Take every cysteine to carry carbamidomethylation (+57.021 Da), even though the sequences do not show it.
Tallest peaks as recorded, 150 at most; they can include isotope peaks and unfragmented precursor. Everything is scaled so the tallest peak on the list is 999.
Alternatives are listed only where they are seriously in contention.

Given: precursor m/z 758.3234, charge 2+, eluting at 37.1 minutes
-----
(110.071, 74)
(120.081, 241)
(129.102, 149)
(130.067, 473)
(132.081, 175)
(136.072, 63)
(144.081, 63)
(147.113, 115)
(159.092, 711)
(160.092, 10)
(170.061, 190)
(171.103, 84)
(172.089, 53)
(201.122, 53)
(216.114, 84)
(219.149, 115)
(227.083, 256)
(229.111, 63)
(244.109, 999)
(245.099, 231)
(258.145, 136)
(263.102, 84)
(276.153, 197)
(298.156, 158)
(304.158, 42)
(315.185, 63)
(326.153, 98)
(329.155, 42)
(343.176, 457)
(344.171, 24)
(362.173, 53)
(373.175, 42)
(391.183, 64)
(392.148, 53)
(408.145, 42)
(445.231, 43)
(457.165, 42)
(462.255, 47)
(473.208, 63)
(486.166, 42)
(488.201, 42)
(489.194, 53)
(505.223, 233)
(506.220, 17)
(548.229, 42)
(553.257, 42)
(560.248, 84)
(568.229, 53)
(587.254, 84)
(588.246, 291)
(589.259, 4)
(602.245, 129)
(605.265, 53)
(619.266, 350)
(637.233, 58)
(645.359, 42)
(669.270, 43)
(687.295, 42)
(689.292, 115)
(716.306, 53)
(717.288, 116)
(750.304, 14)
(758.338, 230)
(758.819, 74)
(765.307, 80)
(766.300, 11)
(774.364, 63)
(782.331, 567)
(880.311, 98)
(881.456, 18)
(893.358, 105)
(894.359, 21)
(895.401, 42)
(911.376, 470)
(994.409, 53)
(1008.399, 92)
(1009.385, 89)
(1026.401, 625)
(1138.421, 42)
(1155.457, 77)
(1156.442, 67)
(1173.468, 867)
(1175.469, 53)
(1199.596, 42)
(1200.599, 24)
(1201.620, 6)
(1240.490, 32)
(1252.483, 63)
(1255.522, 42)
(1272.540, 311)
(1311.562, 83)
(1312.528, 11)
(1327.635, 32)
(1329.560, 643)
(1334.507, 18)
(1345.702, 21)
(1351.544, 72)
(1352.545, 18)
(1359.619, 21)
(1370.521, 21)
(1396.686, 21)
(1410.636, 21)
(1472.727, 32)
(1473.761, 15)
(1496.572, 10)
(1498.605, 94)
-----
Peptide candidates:
* WGVFDEYNNDEK (high, 99%)
Mods: none
Formula: C68H90N16O24
Precursor error: +0.6 ppm
Share of listed intensity explained: 64%
Order not shown by the fragments: none
Peak identities: 120.081 (imm F); 129.102 (y1-H2O); 147.113 (y1); 159.092 (imm W); 216.114 (a2); 244.109 (b2); 258.145 (y2-H2O); 263.102 (int(FD)); 276.153 (y2); 315.185 (a3); 343.176 (b3); 362.173 (int(VFD)); 373.175 (y3-H2O); 391.183 (y3); 392.148 (int(FDE)); 488.201 (y4-NH3); 505.223 (y4); 587.254 (b5-H2O); 602.245 (y5-NH3); 605.265 (b5); 619.266 (y5); 716.306 (b6-H2O); 765.307 (y6-NH3); 782.331 (y6); 893.358 (y7-H2O); 894.359 (y7-H2O isotope); 911.376 (y7); 1008.399 (y8-H2O); 1009.385 (y8-NH3); 1026.401 (y8); 1155.457 (y9-H2O); 1156.442 (y9-NH3); 1173.468 (y9); 1240.490 (b10); 1255.522 (y10-NH3); 1272.540 (y10); 1311.562 (y11-H2O); 1312.528 (y11-NH3); 1329.560 (y11)

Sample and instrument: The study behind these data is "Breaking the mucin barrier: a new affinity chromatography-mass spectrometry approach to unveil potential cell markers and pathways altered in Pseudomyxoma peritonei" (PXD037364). The study's record names Homo sapiens and Trypanosoma cruzi cruzi. Mucin homogenised, Con A then albumin/IgG depletion columns, acetone precipitation, EasyPep trypsin digestion; nanoLC on TripleTOF 6600+, pooled DDA runs for spectral library, samples by SWATH DIA. Protease: trypsin. Note that the instrument was TripleTOF 6600.